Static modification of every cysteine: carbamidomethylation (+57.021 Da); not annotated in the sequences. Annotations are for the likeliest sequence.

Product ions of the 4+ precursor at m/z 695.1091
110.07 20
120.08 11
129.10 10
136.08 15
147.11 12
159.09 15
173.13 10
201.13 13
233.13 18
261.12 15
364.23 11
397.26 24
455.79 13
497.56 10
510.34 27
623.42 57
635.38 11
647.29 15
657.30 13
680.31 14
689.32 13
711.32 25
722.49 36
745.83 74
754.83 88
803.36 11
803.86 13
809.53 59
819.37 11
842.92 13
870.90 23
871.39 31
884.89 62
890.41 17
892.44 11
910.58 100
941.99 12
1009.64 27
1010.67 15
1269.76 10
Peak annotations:
147.11,y1
397.26,y3
510.34,y4
623.42,y5
722.49,y6
809.53,y7
910.58,y8
455.79,y8(2+)
1009.64,y9
1269.76,y11
635.38,y11(2+)
647.29,b11(2+)
711.32,b12(2+)
754.83,b13(2+)
803.36,b14(2+)
884.89,b15(2+)
129.10,y1-18
745.83,b13-18(2+)
173.13,int(VT-28)
201.13,int(VT)
233.13,int(PY-28)
261.12,int(PY)
364.23,int(ILH)
110.07,immonium H
136.08,immonium Y
159.09,immonium W
803.86,b14(2+) M+1
Interpretation: MPWQNVEHVGDQSPYVTSVILHIK
Chance of being right: 0.99
Could also be: none in contention
Molecular formula: C126H193N33O36S; Monoisotopic mass: 2776.4007 Da; Error: +2.4 ppm; Intensity explained: 80%; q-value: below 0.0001; Protein: Vacuolar protein sorting-associated protein 53 homolog (Vps53, Q8CCB4); Location: 623-646; Precursor neutral mass: 2776.407 Da; Residues the ladder does not order: M1-D11, H22-I23

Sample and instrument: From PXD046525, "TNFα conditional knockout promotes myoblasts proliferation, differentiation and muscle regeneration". Sample organism: Mus musculus. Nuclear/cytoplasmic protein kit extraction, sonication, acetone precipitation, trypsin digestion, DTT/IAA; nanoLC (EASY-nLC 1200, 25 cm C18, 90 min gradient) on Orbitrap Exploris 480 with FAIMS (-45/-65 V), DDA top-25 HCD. Sample details: material: primary myoblasts; genotype: floxed control (Tnf flox); time: 2 days differentiation; extract: cytoplasmic protein fraction. Enzyme: trypsin. Acquisition: HCD on Orbitrap Exploris 480.